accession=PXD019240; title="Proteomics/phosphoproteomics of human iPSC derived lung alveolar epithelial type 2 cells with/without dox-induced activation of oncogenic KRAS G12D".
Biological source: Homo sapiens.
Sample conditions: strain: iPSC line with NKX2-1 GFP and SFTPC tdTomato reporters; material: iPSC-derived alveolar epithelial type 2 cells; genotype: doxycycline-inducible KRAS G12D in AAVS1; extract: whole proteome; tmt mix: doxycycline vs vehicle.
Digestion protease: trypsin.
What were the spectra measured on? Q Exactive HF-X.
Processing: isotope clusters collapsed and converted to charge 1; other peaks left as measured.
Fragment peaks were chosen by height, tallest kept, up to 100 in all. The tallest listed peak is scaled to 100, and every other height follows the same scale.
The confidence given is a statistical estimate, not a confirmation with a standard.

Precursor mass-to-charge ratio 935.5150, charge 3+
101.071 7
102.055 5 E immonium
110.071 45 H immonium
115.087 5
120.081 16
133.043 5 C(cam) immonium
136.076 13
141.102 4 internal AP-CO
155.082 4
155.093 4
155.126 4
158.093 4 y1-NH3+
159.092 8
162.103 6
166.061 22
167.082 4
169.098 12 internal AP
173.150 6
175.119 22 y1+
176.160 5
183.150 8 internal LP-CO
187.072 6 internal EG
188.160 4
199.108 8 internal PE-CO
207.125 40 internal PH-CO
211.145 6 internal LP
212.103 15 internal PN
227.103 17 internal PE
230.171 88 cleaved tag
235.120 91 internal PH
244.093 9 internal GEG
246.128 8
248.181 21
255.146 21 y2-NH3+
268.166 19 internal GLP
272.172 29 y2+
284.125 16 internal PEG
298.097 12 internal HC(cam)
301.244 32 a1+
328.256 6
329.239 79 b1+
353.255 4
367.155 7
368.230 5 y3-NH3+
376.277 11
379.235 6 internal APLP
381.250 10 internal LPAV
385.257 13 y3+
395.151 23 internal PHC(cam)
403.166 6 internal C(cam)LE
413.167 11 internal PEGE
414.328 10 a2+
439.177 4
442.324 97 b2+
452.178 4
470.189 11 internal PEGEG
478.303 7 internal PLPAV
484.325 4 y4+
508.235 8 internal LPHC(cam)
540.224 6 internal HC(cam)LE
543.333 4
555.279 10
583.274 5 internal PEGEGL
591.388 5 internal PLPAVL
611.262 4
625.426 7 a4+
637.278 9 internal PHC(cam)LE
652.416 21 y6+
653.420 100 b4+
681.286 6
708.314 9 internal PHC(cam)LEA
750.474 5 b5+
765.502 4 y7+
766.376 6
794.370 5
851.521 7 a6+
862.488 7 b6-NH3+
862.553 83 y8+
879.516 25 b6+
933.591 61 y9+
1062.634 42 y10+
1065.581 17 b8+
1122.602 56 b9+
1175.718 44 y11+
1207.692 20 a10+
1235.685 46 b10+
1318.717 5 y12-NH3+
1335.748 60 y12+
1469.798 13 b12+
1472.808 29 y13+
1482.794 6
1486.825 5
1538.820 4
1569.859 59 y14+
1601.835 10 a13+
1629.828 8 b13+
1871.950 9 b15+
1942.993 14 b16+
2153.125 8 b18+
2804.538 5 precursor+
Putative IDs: {"(tmt)-VLPNPEGEGLPHC(cam)LEAPLPAVLPR": 0.99}
Modifications: a TMT 6/10/11-plex tag on the N-terminus and carbamidomethylation on C13; Molecular formula: C124[13C]4H207N32[15N]O35S; Calculated monoisotopic mass: 2803.5258 Da; Mass error: -0.9 ppm; Explained intensity: 88%; Cleavages seen: 20 of 23; Organism: Homo sapiens